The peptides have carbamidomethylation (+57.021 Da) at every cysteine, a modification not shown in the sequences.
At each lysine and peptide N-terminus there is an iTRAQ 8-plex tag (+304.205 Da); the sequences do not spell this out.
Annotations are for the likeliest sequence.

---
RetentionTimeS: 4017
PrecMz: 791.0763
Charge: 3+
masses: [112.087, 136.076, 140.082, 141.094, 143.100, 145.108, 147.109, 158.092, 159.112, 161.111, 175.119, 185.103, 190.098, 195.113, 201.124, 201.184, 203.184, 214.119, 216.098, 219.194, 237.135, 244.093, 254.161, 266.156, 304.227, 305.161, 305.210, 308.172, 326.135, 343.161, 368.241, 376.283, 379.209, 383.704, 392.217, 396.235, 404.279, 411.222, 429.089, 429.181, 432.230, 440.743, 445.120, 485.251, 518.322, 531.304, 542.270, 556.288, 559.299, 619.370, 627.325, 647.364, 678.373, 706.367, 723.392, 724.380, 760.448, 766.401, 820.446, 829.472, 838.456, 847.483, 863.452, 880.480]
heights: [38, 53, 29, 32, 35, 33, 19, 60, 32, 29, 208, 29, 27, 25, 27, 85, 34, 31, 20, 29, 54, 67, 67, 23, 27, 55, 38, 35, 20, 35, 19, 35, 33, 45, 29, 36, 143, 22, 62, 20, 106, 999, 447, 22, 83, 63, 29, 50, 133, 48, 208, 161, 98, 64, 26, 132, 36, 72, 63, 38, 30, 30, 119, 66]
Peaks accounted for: 440.743 y7²⁺, 175.119 y1, 627.325 y5, 647.364 b3, 404.279 b1, 559.299 PRAAY internal, 863.452 y7-NH3, 432.230 y7-NH3²⁺, 518.322 b2, 766.401 y6-NH3, 244.093 NE internal, 254.161 PR internal, 880.480 y7, 706.367 PRAAYF internal, 158.092 y1-NH3, 305.161 y2-NH3, 136.076 Y immonium, 556.288 y4, 619.370 a3, 383.704 y6-NH3²⁺, 112.087 R-NH3 immonium, 305.210 cleaved tag, 829.472 b5-H2O, 760.448 b4, 396.235 PRAA internal, 376.283 a1, 847.483 b5, 392.217 y6²⁺, 201.124 IS internal, 485.251 y3, 216.098 NE-CO internal
Match: VNEISVEVDSDPRAAYFR
Probability: 0.99
Modifications: only the fixed ones
Formula: C97[13C]7H163N28[15N]O34
Monoisotopic mass: 2370.2122 Da
Precursor error: -2.2 ppm
Cleavages seen: 11 of 17
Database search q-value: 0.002
Protein match: Multifunctional protein CAD (Cad, A0A8I5ZMM2)
Position in protein: 2284-2301
Residues whose order the peaks leave open: V6-D11, Y16-F17

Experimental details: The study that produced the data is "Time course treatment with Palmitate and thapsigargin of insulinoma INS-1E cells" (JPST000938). The sample analysed here came from Rattus rattus. Experimental condition: material: INS-1E insulinoma cells; strain: INS-1E. Cleavage enzyme: trypsin. Acquisition details: instrument LTQ Orbitrap Velos, fragmentation HCD.